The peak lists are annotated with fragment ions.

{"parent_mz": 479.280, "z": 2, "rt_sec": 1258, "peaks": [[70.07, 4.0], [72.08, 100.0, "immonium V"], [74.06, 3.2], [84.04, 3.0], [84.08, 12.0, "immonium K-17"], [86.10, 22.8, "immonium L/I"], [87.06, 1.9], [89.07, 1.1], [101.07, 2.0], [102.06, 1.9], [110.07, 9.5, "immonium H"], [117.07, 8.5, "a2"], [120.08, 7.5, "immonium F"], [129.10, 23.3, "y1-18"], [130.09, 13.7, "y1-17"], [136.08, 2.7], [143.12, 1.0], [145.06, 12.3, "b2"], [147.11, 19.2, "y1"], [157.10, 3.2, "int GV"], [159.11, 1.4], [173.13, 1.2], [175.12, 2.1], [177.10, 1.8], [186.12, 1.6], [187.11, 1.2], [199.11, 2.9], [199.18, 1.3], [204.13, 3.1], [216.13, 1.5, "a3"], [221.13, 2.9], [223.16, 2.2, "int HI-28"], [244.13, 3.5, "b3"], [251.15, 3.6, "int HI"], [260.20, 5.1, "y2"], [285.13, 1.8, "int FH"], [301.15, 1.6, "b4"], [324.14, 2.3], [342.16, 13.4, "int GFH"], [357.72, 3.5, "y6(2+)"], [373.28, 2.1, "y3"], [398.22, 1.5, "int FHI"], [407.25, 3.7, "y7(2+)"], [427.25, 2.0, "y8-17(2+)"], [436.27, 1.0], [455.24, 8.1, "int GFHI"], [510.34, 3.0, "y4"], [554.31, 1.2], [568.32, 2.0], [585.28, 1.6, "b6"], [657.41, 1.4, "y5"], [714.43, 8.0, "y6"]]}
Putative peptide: SGVGFHIIK 99%
Modifications: none; Monoisotopic mass: 956.5444 Da; Taxon: Aliivibrio salmonicida; Neutral mass: 956.545 Da

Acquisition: Origin (species): Aliivibrio salmonicida LFI1238. Sample details: strain: LFI1238; medium: minimal medium with 1% beta-chitin as sole carbon source; time: mid-exponential phase. Digest: trypsin. Run on Q Exactive, fragmented with HCD.